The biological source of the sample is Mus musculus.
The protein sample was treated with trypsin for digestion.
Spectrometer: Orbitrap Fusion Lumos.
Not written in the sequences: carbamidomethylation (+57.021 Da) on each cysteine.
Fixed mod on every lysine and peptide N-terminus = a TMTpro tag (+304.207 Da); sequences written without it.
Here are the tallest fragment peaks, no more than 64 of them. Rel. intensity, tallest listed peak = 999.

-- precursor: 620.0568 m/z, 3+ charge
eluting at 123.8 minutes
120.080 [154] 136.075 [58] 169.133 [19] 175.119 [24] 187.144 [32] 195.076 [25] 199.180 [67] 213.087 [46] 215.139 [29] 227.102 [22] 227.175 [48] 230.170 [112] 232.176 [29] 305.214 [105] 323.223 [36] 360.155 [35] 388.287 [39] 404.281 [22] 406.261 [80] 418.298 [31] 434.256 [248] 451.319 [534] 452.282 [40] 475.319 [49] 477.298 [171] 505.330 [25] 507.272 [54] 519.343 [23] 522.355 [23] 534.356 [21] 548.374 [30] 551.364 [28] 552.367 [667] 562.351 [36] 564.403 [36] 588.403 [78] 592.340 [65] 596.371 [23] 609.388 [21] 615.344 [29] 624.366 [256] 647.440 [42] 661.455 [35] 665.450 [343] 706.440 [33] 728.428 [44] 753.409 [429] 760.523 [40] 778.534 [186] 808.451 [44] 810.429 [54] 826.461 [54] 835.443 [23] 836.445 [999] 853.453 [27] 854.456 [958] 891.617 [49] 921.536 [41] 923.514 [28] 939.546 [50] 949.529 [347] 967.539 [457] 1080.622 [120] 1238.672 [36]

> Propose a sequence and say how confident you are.
TAFETIILLTK 99%

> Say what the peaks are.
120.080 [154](immonium F) 136.075 [58](n/a) 169.133 [19](n/a) 175.119 [24](n/a) 187.144 [32](internal TI-CO) 195.076 [25](n/a) 199.180 [67](internal II-CO) 213.087 [46](n/a) 215.139 [29](internal TI) 227.102 [22](n/a) 227.175 [48](internal II) 230.170 [112](n/a) 232.176 [29](n/a) 305.214 [105](tag ion) 323.223 [36](n/a) 360.155 [35](n/a) 388.287 [39](n/a) 404.281 [22](n/a) 406.261 [80](b1) 418.298 [31](n/a) 434.256 [248](n/a) 451.319 [534](y1) 452.282 [40](n/a) 475.319 [49](n/a) 477.298 [171](b2) 505.330 [25](n/a) 507.272 [54](n/a) 519.343 [23](n/a) 522.355 [23](n/a) 534.356 [21](y2-H2O) 548.374 [30](n/a) 551.364 [28](n/a) 552.367 [667](y2) 562.351 [36](n/a) 564.403 [36](n/a) 588.403 [78](n/a) 592.340 [65](n/a) 596.371 [23](a3) 609.388 [21](y8-NH3^2) 615.344 [29](n/a) 624.366 [256](b3) 647.440 [42](y3-H2O) 661.455 [35](n/a) 665.450 [343](y3) 706.440 [33](n/a) 728.428 [44](n/a) 753.409 [429](b4) 760.523 [40](y4-H2O) 778.534 [186](y4) 808.451 [44](n/a) 810.429 [54](n/a) 826.461 [54](a5) 835.443 [23](n/a) 836.445 [999](b5-H2O) 853.453 [27](n/a) 854.456 [958](b5) 891.617 [49](y5) 921.536 [41](n/a) 923.514 [28](n/a) 939.546 [50](a6) 949.529 [347](b6-H2O) 967.539 [457](b6) 1080.622 [120](b7) 1238.672 [36](n/a)

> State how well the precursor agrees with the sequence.
The error is +0.7 ppm, given a calculated m/z of 620.0564.

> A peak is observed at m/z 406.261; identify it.
That's b1 at m/z 406.261, in other words the first residue (T), charge 1+.

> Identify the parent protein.
GTP-binding protein 10 (Gtpbp10, Q8K013), residues 249 to 259.

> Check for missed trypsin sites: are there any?
Missed sites: 0.